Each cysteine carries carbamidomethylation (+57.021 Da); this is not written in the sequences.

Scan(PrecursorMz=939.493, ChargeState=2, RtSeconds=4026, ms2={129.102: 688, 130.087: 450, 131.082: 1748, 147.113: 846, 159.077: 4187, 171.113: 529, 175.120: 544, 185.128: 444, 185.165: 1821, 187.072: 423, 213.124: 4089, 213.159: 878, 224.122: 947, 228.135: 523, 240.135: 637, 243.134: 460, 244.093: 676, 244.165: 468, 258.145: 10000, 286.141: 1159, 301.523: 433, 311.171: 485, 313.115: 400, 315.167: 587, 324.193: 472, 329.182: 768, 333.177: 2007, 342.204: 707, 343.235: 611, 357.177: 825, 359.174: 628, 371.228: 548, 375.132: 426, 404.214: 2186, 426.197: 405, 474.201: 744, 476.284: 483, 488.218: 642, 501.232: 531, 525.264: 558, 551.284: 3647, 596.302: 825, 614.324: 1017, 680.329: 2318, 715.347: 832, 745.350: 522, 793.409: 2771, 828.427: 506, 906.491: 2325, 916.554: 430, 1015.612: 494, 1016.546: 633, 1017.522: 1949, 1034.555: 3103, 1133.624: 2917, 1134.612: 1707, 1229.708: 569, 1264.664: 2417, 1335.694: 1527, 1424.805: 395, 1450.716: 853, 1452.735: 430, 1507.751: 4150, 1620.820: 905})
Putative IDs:
  SAVIGDAMVQILEFAGEK [0.99]
Modified residues: none
Intensity explained: 78%
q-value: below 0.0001
Annotation: {"147.11": "y1", "333.18": "y3", "404.21": "y4", "551.28": "y5", "680.33": "y6", "793.41": "y7", "906.49": "y8", "1034.56": "y9", "1133.62": "y10", "1264.66": "y11", "1335.69": "y12", "1450.72": "y13", "1507.75": "y14", "1620.82": "y15", "159.08": "b2", "258.15": "b3", "371.23": "b4", "614.32": "b7", "745.35": "b8", "129.10": "y1-H2O", "130.09": "y1-NH3", "315.17": "y3-H2O", "1016.55": "y9-H2O", "1017.52": "y9-NH3", "240.14": "b3-H2O", "525.26": "b6-H2O", "596.30": "b7-H2O", "131.08": "a2", "343.24": "a4", "171.11": "internal AV", "185.17": "internal VI-CO", "187.07": "internal DA", "213.16": "internal VI", "228.14": "internal VQ", "243.13": "internal LE", "244.09": "internal GDA", "286.14": "internal IGD", "357.18": "internal IGDA", "359.17": "internal MVQ", "375.13": "internal GDAM"}

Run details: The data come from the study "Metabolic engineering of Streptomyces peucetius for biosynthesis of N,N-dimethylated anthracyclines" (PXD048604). The biological material was derived from Streptomyces peucetius subsp. caesius. Protease for the digest: trypsin. Instrument and fragmentation method: Q Exactive HF, HCD.